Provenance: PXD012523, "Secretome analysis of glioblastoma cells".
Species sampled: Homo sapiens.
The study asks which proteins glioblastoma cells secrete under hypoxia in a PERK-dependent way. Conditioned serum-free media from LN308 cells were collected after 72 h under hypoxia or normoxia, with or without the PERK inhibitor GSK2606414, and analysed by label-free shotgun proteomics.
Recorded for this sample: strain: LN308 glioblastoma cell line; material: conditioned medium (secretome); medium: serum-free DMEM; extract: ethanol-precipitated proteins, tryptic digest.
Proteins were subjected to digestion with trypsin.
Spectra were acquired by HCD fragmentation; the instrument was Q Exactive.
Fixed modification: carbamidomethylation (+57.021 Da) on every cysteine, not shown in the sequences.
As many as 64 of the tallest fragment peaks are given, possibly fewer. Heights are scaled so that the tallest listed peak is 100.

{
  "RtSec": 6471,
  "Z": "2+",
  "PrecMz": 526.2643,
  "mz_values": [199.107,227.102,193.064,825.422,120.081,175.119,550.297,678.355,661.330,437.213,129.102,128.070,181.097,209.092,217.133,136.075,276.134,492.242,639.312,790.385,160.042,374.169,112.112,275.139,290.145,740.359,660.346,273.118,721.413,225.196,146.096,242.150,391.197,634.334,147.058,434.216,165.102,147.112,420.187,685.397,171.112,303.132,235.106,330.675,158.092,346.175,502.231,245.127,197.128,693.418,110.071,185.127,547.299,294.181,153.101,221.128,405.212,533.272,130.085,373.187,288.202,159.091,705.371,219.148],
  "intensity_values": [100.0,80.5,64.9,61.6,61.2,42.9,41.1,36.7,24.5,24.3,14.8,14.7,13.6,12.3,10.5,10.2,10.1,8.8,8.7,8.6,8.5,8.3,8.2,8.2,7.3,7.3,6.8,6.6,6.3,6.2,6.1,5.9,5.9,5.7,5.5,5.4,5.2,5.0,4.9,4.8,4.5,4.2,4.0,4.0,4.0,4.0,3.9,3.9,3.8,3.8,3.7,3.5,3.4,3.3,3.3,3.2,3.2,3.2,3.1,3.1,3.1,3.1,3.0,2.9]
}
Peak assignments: Imm-F 120.08, a1 128.07, y1-NH3 158.09, y1 175.12, a2 199.11, b2-H2O 209.09, b2 227.10, QL internal 242.15, y2-NH3 273.12, FQ internal 276.13, y2 290.15, y5-H2O^2 330.68, a3 346.18, b3 374.17, y3-NH3 420.19, y3 437.21, b4 502.23, y4-NH3 533.27, y4 550.30, y5-H2O 660.35, y5-NH3 661.33, y5 678.36, y6 825.42
Possible sequences:
  (+26)-EAFQLFDR (85%)
Modifications: an acetaldehyde adduct on the N-terminus; Monoisotopic mass: 1050.5134 Da; Mass error: +0.6 ppm; Explained intensity: 66%; Backbone bonds with an ion: 6 of 7; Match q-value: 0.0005; Protein: Myosin light polypeptide 6 (MYL6, P60660); Residues: 14-21; Taxon: Homo sapiens; Residues whose order the peaks leave open: E1-A2